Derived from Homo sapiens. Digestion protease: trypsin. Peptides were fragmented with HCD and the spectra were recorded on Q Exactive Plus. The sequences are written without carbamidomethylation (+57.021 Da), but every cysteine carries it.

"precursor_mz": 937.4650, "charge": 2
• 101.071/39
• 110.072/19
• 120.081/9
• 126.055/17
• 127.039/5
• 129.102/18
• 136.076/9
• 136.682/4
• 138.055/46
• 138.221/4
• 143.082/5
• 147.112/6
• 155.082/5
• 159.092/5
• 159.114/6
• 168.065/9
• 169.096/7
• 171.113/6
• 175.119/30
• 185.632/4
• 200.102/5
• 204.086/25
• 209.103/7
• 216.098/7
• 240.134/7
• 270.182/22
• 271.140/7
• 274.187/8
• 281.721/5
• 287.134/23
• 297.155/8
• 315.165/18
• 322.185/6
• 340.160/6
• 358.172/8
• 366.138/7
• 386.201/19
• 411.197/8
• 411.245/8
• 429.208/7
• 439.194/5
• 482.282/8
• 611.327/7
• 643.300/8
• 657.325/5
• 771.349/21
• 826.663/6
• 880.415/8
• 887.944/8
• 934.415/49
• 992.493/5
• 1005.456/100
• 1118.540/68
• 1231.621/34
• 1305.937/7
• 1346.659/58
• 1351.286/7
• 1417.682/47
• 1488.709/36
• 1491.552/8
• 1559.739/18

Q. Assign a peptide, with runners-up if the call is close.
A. {"VSQAAADLLAYCEAHVR": "confident"}

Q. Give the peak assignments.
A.
y1: 175.119
y2: 274.187
y3: 411.245
y4: 482.282
y5: 611.327
y6: 771.349
y7: 934.415
y8: 1005.456
y9: 1118.540
y10: 1231.621
y11: 1346.659
y12: 1417.682
y13: 1488.709
y14: 1559.739
b3: 315.165
b4: 386.201
b7: 643.300
b2-H2O: 169.096
b3-H2O: 297.155
a2: 159.114
AA internal: 143.082
QA internal: 200.102
AH internal: 209.103
SQ internal: 216.098
QAA internal: 271.140
SQA internal: 287.134
SQAA internal: 358.172
immonium Q: 101.071
immonium H: 110.072
immonium Y: 136.076